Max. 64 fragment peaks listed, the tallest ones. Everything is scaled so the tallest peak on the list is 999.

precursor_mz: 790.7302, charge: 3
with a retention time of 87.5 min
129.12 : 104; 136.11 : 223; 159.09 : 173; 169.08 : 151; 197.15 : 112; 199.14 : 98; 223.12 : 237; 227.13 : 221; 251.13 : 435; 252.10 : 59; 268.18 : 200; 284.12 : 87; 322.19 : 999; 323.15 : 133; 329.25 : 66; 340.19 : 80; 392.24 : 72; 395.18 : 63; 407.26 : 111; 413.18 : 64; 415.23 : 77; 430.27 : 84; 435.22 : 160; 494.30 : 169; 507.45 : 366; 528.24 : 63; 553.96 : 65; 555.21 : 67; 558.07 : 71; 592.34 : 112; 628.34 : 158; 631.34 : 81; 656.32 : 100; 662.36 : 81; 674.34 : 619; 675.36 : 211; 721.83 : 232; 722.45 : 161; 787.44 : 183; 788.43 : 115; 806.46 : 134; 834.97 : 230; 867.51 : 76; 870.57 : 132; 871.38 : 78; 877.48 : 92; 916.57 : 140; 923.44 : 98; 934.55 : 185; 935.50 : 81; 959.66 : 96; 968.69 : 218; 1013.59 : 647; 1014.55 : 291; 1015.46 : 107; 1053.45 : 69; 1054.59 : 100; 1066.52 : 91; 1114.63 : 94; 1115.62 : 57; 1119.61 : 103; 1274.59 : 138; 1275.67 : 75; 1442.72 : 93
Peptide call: SYALPVAPEPAGCTPELPGEMIK [confident]
Elemental formula: C106H168N24O33S2
Monoisotopic mass: 2369.1647 Da
Error: +1.7 ppm
Intensity explained: 63%
Bonds covered: 12 of 22
Source protein: Ribonuclease 3 (Drosha, Q5HZJ0)
Location: 316-338
Observed mass: 2369.169 Da
Residues the ladder does not order: S1-Y2, P5-V6, P8-E9, P10-A11, G12-C13, P18-K23
Assigned peaks:
674.34	y6
787.44	y7
916.57	y8
1013.59	y9
507.45	y9²⁺
1114.63	y10
558.07	y10²⁺
1274.59	y12
1442.72	y14
721.83	y14²⁺
834.97	y16²⁺
870.57	y17²⁺
968.69	y19²⁺
251.13	b2
322.19	b3
435.22	b4
631.34	b6
129.12	y1-H2O
656.32	y6-H2O
959.66	y19-H2O²⁺
223.12	a2
407.26	a4
136.11	Imm-Y
675.36	y6+i
788.43	y7+i
1014.55	y9+i
1115.62	y10+i
1275.67	y12+i

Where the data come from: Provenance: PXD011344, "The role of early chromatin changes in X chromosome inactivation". The sample material stems from Mus musculus. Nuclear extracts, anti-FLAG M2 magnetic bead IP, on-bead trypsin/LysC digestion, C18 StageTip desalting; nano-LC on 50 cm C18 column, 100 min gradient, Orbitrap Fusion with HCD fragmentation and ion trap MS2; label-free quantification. The sample: strain: TX1072 female embryonic stem cell line or derived clone; material: embryonic stem cell nuclear extract; extract: anti-FLAG immunoprecipitation, on-bead digest. The proteins had been digested by trypsin. Setup: Orbitrap Fusion, HCD. Fragment masses are of low resolution, good to about 0.5 m/z.